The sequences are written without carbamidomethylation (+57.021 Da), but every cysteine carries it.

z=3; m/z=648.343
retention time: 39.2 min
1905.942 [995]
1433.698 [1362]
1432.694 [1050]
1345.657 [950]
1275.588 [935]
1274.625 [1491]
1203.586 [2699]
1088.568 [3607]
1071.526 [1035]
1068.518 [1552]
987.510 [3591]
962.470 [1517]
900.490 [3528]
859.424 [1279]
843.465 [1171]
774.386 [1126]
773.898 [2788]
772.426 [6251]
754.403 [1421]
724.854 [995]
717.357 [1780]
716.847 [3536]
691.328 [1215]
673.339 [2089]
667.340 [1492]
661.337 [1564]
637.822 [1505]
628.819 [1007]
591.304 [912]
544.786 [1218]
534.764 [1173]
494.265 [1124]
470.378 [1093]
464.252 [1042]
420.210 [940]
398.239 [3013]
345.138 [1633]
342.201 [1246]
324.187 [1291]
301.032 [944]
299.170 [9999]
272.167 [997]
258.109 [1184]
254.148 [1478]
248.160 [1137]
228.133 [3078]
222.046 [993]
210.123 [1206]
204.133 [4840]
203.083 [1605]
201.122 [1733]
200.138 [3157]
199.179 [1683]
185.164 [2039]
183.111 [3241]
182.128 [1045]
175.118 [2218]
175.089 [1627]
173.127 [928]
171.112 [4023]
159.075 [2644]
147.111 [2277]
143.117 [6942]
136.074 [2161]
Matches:
1. AVQVISAADTSGAPVRTDGK (very high, 99%)
Elemental formula: C81H139N25O30
Calculated monoisotopic mass: 1942.0120 Da
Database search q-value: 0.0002
Species: Nitrospira moscoviensis
Neutral mass: 1942.007 Da
Order not fixed by the main ion series: A1-V2, P14-R16, T17-D18
Matched peaks: 147.111 y1 | 204.133 y2 | 420.210 y4 | 772.426 y7 | 843.465 y8 | 900.490 y9 | 987.510 y10 | 494.265 y10++ | 1088.568 y11 | 544.786 y11++ | 1203.586 y12 | 1274.625 y13 | 637.822 y13++ | 1345.657 y14 | 673.339 y14++ | 1432.694 y15 | 716.847 y15++ | 171.112 b2 | 299.170 b3 | 398.239 b4 | 1071.526 y11-NH3 | 628.819 y13-H2O++ | 143.117 a2 | 159.075 SA internal | 173.127 IS-CO internal | 183.111 IS-H2O internal | 200.138 VQ-CO internal | 201.122 IS internal | 228.133 VQ internal | 258.109 AAD internal | 345.138 SAAD internal | 1433.698 y15 isotope

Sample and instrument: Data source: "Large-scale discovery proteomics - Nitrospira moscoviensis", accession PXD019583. The sample comes from Nitrospira moscoviensis. The sample was digested using trypsin. The instrument in this experiment was Q Exactive.